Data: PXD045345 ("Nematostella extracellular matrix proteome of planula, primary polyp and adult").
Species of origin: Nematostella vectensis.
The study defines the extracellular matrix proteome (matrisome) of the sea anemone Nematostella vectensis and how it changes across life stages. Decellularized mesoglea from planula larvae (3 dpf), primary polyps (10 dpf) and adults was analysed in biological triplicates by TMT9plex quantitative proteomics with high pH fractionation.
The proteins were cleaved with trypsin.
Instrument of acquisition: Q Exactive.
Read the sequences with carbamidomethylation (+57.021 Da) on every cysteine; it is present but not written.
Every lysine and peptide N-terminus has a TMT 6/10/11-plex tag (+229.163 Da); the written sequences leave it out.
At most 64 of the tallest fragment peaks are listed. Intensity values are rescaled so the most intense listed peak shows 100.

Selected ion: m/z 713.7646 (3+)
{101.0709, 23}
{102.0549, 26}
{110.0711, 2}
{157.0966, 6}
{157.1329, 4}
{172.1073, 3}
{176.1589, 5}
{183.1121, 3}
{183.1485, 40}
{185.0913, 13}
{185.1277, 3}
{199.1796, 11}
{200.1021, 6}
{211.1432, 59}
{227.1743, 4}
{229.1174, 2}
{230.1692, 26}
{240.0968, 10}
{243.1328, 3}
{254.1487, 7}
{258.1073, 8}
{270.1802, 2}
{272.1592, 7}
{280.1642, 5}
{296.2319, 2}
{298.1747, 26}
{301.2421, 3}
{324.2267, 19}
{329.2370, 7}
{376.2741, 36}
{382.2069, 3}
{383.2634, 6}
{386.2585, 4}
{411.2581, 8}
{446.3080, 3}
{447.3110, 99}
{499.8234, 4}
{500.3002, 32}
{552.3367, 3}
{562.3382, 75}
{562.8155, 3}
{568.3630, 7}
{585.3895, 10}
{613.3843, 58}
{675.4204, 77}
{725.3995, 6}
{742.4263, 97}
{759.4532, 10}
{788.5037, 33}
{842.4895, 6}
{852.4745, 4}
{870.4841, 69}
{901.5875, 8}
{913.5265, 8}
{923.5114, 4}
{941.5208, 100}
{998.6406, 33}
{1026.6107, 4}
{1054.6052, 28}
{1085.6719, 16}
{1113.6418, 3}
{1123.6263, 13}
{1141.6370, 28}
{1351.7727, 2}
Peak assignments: immonium Q 101.0709, immonium E 102.0549, int(SP-CO) 157.0966, int(AI-CO) 157.1329, int(QA-CO) 172.1073, int(PL-CO) 183.1485, int(SP) 185.0913, int(AI) 185.1277, int(LI-CO) 199.1796, int(QA) 200.1021, int(PL) 211.1432, int(LI) 227.1743, int(ID) 229.1174, cleaved tag 230.1692, int(EQ-H2O) 240.0968, int(LE) 243.1328, int(AIS-H2O) 254.1487, int(EQ) 258.1073, int(AIS) 272.1592, int(ISP-H2O) 280.1642, int(ISP) 298.1747, a1 301.2421, int(PLI) 324.2267, b1 329.2370, y1 376.2741, b2 386.2585, int(ISPL) 411.2581, y2 447.3110, y7^2 499.8234, b3 500.3002, int(PLIID) 552.3367, y3 562.3382, a4 585.3895, b4 613.3843, y4 675.4204, b5-NH3 725.3995, b5 742.4263, y5 788.5037, a6 842.4895, b6-H2O 852.4745, b6 870.4841, y6 901.5875, a7 913.5265, b7-H2O 923.5114, b7 941.5208, y7 998.6406, a8 1026.6107, b8 1054.6052, y8 1085.6719, a9 1113.6418, b9-H2O 1123.6263, b9 1141.6370, b11 1351.7727
Best candidate: VGNLEQAISPLIIDAK
Estimated probability: 99%
Alternatives: -
Chemical formula: C91[13C]8H169N21[15N]2O28
Theoretical neutral mass: 2138.2717 Da
Mass error: +0.1 ppm
Matched intensity: 96%
Bonds covered: 15 of 15
Protein: Vinculin (NEMVEDRAFT_v1g245872, A7SKI3)
Taxon: Nematostella vectensis
Measured neutral mass: 2138.272 Da
Order taken from the database: none